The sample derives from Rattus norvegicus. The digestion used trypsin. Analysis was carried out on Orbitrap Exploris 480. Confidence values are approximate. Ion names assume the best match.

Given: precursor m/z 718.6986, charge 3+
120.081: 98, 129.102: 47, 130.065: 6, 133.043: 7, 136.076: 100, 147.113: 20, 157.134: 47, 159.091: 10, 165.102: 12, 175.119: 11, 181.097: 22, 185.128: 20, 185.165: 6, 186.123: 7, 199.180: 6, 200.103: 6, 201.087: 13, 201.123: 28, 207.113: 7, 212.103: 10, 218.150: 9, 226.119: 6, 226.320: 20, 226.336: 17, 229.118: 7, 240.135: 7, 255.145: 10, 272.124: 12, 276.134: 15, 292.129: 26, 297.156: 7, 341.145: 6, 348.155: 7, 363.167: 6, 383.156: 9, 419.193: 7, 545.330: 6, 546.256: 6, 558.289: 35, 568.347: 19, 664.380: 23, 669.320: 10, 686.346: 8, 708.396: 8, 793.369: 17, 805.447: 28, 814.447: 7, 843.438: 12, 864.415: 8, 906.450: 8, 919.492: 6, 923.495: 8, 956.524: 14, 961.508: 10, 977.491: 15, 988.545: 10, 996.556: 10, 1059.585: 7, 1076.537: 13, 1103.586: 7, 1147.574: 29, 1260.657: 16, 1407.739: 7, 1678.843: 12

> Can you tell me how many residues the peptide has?
Peptide length = 19 residues.

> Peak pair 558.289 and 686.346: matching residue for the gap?
The residue matching the gap of 128.057 is glutamine (Q), residue mass 128.059.

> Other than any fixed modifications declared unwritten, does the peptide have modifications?
No modification to report.

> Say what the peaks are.
* 147.113 = y1 +K
* 218.150 = y2 +A
* 558.289 = y5 +PNE
* 686.346 = y6 +Q
* 814.447 = y7 +K
* 961.508 = y8 +F
* 1076.537 = y9 +D
* 1147.574 = y10 +A
* 1260.657 = y11 +I
* 1407.739 = y12 +F
* 1678.843 = y15 +AEA
* 185.128 = b2 +AL
* 129.102 = y1-H2O
* 201.123 = y2-NH3
* 669.320 = y6-NH3
* 157.134 = a2
* 200.103 = internal-QA
* 201.087 = internal-AE
* 212.103 = internal-PN
* 226.119 = internal-QP
* 272.124 = internal-AEA
* 292.129 = internal-YQ
* 341.145 = internal-PNE
* 348.155 = internal-EAF
* 363.167 = internal-YQA
* 419.193 = internal-AEAF
* 120.081 = F immonium
* 136.076 = Y immonium

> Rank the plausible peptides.
ALYQAEAFIADFKQPNEAK - very strong
Probable co-eluting peptide: KFTPNPSAIFQTSAPQALHV (3+), giving y2 255.145, y6 664.380, b8 843.438, y9 923.495, b9 956.524, b10 1103.586